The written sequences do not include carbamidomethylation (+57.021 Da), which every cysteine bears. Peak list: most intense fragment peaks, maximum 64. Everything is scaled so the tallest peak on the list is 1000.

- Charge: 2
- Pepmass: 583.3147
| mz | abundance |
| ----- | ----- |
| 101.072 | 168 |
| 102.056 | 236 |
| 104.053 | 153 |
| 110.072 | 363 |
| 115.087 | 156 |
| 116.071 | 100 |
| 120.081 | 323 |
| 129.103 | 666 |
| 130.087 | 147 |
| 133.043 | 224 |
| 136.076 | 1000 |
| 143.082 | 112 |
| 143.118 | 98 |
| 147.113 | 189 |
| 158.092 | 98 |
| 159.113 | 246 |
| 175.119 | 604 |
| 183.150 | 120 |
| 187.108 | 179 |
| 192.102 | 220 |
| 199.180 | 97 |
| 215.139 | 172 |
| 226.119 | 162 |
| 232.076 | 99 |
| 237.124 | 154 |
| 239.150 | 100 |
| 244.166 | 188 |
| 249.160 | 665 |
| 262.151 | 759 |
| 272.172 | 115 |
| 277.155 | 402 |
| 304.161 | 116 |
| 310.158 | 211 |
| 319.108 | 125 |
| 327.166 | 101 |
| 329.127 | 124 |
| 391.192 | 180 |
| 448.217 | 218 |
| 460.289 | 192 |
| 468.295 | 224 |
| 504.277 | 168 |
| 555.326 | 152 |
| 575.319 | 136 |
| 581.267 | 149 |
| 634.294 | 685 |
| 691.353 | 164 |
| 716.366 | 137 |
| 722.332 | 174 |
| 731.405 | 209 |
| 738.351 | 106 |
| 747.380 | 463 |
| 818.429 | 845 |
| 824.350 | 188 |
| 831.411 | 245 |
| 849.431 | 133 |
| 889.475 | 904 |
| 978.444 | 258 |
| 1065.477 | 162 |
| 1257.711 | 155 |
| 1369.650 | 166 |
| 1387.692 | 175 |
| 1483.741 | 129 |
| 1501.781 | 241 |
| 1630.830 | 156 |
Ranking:
1. LYASGVDVSVR, firm
Modified residues: none | Monoisotopic mass: 1164.6139 Da | Cleavages seen: 5 of 10 | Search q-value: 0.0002 | From protein: Srp40 C-terminal domain-containing protein (Tb08.10J17.380, Q581A7) | Taxon: Trypanosoma brucei | Order taken from the database: L1-Y2, A3-S4, G5-V6, V8-V10
Fragment annotation:
| m/z | ion |
|---|---|
| 136.076 | immonium Y |
| 158.092 | y(1)-NH3 |
| 175.119 | y(1) |
| 249.160 | a(2) |
| 277.155 | b(2) |
| 460.289 | y(4) |
| 575.319 | y(5) |
| 731.405 | y(7) |
| 889.475 | y(9) |

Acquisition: Material from Trypanosoma brucei was analysed. The sample: material: cells; time: bloodstream form. Enzymatic digestion was performed using trypsin. Tandem mass spectra were obtained on Q Exactive. Processing: isotope clusters collapsed and converted to charge 1; other peaks left as measured.